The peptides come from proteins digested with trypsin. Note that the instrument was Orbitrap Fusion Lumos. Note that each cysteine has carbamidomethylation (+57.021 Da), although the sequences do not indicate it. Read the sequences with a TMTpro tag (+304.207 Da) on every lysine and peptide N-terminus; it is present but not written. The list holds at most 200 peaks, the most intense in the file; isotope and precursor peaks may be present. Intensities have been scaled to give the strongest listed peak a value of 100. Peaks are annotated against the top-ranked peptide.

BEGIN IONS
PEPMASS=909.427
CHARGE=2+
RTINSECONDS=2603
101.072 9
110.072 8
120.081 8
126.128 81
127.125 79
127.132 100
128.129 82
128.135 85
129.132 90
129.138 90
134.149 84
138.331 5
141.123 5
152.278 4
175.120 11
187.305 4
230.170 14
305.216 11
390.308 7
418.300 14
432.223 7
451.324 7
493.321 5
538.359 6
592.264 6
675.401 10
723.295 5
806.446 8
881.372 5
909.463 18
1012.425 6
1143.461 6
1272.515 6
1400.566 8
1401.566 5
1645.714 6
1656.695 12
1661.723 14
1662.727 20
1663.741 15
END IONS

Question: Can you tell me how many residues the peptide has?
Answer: Peptide length = 12 residues.

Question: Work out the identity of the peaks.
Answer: 175.120 is y1 +R, 432.223 is y3 +QE, 592.264 is y4 +C, 723.295 is y5 +M, 881.372 is y7 +GT, 1012.425 is y8 +M, 1143.461 is y9 +M, 1272.515 is y10 +E, 1400.566 is y11 +Q, 418.300 is b1 +L, 675.401 is b3 +QE, 806.446 is b4 +M, 390.308 is a1, 101.072 is imm(Q), 305.216 is intact tag, 126.128 is reporter ion, 127.125 is reporter ion, 127.132 is reporter ion, 128.129 is reporter ion, 128.135 is reporter ion, 129.132 is reporter ion, 129.138 is reporter ion, 134.149 is reporter ion, 1401.566 is y11 isotope

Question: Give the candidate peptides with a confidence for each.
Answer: LQEMMGTMCQER
ID confidence: 99%
Also possible: -

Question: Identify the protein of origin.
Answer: tRNA N6-adenosine threonylcarbamoyltransferase (Osgep, Q8BWU5), residues 269 to 280.

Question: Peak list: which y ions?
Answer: y1, y3, y4, y5, y7, y8, y9, y10 and y11.

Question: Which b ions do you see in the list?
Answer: b1, b3 and b4.